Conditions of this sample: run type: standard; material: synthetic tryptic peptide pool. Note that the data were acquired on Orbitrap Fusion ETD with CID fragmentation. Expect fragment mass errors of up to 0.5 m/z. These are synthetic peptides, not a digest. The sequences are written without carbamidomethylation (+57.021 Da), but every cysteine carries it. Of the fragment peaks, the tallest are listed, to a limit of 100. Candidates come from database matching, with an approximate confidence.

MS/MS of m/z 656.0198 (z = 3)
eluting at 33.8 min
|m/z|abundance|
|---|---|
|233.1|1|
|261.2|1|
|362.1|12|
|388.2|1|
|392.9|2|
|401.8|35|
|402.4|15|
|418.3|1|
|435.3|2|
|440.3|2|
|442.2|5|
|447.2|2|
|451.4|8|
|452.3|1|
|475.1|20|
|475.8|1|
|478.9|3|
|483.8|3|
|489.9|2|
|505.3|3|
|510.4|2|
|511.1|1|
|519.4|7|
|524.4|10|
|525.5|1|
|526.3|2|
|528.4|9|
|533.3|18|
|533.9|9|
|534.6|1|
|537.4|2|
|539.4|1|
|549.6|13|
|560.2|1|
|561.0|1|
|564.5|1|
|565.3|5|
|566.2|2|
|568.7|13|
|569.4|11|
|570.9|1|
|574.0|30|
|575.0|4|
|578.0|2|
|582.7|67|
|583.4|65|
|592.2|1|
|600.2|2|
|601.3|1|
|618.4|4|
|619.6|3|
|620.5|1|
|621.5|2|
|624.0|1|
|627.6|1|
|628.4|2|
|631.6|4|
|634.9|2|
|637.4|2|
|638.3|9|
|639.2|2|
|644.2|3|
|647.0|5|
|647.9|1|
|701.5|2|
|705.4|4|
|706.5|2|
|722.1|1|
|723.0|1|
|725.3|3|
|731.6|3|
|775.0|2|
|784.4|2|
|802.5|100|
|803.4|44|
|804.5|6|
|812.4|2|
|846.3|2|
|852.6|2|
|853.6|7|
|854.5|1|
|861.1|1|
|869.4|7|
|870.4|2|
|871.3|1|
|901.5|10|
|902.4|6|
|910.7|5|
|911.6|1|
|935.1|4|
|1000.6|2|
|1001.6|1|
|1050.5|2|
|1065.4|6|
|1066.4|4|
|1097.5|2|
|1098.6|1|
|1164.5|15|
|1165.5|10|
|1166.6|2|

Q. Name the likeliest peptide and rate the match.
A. SVHQICSGPVVPSLSTAVK
Conf.: 99%

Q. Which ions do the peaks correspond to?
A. y5 (505.3), y6 (618.4), y7 (705.4), y8 (802.5), y8^2 (401.8), y9 (901.5), y9^2 (451.4), y11^2 (549.6), y12^2 (578.0), y14^2 (701.5), b5 (565.3), b6 (725.3), b8 (869.4), b9^2 (483.8), b10 (1065.4), b10^2 (533.3), b11 (1164.5), b11^2 (582.7), b12^2 (631.6), b14^2 (731.6), b15^2 (775.0), b18^2 (910.7), y12-H2O^2 (568.7), b10-H2O^2 (524.4), b11-H2O^2 (574.0), b9-H2O^2 or b9-NH3^2 (475.1), b5 isotope (566.2), y7 isotope (706.5), y8 isotope (803.4), b8 isotope (870.4), y9 isotope (902.4), b10 isotope (1066.4), b11 isotope (1165.5)

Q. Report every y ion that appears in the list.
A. y5, y6, y7, y8, y9, y11, y12 and y14.

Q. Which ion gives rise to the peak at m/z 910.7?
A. m/z 910.7 represents b18^2, namely the first 18 residues (SVHQICSGPVVPSLSTAV), charge 2+.

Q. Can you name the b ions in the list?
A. b5, b6, b8, b9, b10, b11, b12, b14, b15 and b18.